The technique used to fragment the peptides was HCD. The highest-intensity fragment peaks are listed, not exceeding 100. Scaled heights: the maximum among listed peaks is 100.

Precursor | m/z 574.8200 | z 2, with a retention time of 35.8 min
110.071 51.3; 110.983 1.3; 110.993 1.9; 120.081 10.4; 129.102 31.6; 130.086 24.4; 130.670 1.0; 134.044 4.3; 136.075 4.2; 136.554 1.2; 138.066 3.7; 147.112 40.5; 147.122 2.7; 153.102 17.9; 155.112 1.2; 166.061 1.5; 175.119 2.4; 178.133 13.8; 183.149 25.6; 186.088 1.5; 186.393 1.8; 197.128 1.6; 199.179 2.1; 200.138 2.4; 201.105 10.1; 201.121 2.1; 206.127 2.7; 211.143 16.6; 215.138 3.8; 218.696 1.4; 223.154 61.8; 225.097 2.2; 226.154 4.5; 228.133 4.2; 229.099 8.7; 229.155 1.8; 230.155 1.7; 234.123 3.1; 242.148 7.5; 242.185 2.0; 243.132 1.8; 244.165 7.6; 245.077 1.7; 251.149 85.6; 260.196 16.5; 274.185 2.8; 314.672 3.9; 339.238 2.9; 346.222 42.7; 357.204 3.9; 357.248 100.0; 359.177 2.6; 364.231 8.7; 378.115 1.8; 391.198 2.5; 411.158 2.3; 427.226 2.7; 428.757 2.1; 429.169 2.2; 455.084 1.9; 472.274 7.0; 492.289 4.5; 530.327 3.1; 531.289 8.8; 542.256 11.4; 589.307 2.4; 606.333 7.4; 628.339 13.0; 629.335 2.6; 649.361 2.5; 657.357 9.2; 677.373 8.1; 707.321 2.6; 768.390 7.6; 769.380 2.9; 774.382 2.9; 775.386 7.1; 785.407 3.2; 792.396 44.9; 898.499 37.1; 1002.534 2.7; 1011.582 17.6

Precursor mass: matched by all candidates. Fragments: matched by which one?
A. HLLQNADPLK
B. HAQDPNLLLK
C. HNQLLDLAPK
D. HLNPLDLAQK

HLLQNADPLK (A). b and y ions matched to peaks: 15 for A, 4 for B, 5 for C and 5 for D.

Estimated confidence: 0.99
Marked peaks:
* 110.07 = immonium H
* 129.10 = y1-H2O
* 130.09 = y1-NH3
* 147.11 = y1
* 183.15 = internal-PL-CO
* 186.09 = internal-NA
* 211.14 = internal-PL
* 223.15 = a2
* 242.15 = internal-LQ
* 242.19 = y2-H2O
* 251.15 = b2
* 260.20 = y2
* 339.24 = y3-H2O
* 346.22 = b3-H2O
* 357.25 = y3
* 364.23 = b3
* 427.23 = internal-LQNA
* 429.17 = internal-QNAD
* 472.27 = y4
* 492.29 = b4
* 589.31 = b5-NH3
* 606.33 = b5
* 657.36 = y6
* 677.37 = b6
* 768.39 = y7-NH3
* 774.38 = b7-H2O
* 785.41 = y7
* 792.40 = b7
* 898.50 = y8
* 1002.53 = b9
* 1011.58 = y9